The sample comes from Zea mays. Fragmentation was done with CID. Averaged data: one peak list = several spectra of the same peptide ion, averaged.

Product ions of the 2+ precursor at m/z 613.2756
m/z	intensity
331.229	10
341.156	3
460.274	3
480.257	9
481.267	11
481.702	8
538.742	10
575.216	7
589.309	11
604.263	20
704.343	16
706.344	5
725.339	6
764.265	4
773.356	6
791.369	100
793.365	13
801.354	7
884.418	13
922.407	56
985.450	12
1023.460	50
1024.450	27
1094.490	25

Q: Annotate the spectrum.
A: y3 +IAK (331.229); y4 +E (460.274); y5 +E (589.309); y6 +D (704.343); y7 +S (791.369); y8 +M (922.407); y9 +T (1023.460); y10 +A (1094.490); y7-H2O (773.356); y10-H2O 2+ (538.742); precursor-H2O 2+ (604.263); y9 13C (1024.450)

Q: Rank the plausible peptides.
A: MATMSDEEIAK
Confidence in the match: very high, 99%